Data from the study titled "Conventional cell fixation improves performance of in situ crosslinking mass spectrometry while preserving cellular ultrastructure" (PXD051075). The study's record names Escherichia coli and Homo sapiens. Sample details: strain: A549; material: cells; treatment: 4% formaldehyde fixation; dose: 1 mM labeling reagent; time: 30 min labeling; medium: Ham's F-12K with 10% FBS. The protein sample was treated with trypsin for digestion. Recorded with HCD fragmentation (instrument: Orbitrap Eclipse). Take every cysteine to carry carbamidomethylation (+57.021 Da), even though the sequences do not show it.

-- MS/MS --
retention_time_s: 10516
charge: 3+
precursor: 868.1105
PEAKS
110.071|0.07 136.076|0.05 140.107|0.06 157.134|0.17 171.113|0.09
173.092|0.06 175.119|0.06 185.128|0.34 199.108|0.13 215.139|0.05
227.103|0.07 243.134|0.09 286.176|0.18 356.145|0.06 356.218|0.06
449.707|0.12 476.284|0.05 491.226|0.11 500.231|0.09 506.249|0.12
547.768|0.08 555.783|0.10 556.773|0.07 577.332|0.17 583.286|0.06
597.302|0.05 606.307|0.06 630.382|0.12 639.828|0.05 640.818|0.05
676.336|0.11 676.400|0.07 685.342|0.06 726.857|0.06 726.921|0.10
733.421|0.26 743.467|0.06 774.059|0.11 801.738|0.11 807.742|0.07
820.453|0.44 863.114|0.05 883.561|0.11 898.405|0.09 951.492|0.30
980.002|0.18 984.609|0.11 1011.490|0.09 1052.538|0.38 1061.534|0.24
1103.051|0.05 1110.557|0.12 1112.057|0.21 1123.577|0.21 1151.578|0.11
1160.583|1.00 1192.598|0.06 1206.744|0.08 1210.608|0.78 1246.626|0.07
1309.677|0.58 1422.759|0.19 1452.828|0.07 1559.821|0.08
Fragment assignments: {"y5": 630.382, "y6 +L": 743.467, "y9 +GAL": 984.609, "b2 +EI": 243.134, "b3 +I": 356.218, "y1-H2O": 185.128, "y13-H2O": 1422.759, "a2": 215.139, "Y immonium": 136.076}
First choice: EIILVDDYSNDPEDGALLGKIEK(+56.03), probability 35%